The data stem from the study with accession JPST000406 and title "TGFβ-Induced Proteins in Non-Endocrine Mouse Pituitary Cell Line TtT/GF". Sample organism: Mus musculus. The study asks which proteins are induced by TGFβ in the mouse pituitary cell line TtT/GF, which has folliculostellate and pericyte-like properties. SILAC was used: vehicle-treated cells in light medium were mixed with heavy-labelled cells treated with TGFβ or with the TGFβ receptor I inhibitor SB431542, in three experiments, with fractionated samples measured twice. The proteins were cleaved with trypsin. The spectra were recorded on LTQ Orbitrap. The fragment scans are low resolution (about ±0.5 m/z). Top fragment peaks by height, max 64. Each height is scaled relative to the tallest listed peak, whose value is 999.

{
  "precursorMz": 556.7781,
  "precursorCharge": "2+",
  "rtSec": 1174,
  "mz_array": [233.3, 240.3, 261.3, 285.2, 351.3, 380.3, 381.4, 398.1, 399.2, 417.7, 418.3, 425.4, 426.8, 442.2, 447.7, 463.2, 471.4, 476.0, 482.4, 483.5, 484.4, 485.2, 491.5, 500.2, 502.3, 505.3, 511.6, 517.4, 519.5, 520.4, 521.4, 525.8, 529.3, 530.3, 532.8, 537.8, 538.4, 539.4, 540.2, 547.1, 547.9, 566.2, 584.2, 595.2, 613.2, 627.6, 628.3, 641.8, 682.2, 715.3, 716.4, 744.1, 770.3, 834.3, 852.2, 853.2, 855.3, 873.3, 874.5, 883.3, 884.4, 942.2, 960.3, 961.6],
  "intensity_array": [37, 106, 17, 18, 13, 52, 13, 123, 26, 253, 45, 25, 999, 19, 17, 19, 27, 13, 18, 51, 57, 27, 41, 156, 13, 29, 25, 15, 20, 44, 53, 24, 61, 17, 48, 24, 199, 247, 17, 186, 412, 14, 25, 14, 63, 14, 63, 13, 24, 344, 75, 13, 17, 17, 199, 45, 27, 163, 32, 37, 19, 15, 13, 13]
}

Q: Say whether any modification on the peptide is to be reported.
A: Yes. Mods: carbamidomethylation on C6 and a heavy SILAC label on K9.

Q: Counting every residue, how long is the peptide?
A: 9 residues long.

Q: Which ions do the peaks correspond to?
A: 240.3 (y2 +SK[+6.0201]), 529.3 (y4 +C[+57.0215]E), 628.3 (y5 +V), 715.3 (y6 +S), 852.2 (y7 +H), 426.8 (y7++), 500.2 (y8++ +F), 398.1 (b3 +LFH), 584.2 (b5 +SV), 873.3 (b7 +C[+57.0215]E), 417.7 (y7-H2O++), 380.3 (b3-H2O), 855.3 (b7-H2O), 233.3 (a2), 547.9 (precursor-H2O++), 381.4 (b3-H2O isotope), 399.2 (b3 isotope), 530.3 (y4 isotope), 716.4 (y6 isotope), 853.2 (y7 isotope), 874.5 (b7 isotope)

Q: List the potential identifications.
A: LFHSVC[+57.0215]ESK[+6.0201]
Confidence in the match: near certain, 99%

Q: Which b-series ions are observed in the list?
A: b3, b5 and b7.

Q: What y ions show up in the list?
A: y2, y4, y5, y6, y7 and y8.